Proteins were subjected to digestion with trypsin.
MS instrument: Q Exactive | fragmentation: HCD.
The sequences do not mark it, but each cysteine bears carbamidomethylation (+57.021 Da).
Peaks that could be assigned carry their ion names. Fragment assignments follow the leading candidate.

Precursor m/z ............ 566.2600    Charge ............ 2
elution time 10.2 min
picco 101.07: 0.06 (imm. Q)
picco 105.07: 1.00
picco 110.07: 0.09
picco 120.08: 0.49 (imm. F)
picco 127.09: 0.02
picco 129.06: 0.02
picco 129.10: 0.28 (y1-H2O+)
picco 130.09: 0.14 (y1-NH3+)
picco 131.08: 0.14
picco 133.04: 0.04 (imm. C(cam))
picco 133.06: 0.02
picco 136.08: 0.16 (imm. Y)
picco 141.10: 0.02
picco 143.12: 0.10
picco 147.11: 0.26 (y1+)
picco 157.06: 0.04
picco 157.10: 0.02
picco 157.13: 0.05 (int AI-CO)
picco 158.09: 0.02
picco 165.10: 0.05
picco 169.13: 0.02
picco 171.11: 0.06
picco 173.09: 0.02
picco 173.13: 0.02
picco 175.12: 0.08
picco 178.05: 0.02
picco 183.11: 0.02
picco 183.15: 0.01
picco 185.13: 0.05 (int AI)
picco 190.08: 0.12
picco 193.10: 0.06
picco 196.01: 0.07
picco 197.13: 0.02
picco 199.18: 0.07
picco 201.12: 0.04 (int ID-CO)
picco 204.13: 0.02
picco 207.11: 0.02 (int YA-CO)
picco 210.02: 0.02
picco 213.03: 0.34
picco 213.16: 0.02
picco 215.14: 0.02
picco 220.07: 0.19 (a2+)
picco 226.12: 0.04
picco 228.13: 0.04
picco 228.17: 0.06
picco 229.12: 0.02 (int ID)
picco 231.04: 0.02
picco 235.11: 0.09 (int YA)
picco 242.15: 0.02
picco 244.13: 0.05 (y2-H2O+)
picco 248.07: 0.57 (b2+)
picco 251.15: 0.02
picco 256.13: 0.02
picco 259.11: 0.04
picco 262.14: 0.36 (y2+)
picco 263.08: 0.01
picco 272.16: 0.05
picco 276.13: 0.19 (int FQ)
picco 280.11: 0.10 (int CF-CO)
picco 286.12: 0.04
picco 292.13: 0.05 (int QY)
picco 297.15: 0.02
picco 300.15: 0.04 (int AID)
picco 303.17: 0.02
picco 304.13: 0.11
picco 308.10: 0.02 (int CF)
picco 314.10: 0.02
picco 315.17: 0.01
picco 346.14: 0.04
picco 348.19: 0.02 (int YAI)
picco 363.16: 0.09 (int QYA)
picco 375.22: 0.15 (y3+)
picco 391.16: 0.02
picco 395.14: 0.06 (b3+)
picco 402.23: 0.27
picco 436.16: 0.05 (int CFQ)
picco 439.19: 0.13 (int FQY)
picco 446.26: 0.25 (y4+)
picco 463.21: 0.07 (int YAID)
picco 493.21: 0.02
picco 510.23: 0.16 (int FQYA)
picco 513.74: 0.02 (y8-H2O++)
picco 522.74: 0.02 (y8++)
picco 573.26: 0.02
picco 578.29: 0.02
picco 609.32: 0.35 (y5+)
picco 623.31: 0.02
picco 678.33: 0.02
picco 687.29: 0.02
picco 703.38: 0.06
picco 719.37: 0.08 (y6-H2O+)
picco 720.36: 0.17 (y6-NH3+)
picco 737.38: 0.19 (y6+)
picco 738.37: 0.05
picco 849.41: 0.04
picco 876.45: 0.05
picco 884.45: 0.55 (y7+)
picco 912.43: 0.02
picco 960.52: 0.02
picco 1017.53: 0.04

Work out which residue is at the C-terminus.
K (lysine).

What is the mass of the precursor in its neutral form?
Multiplying (m/z − 1.00728) by 2 gives a neutral mass of 1130.505 Da.

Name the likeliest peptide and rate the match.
{"SCFQYAIDK": "99%"}

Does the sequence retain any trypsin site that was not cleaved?
No site was missed.

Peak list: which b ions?
b2 and b3.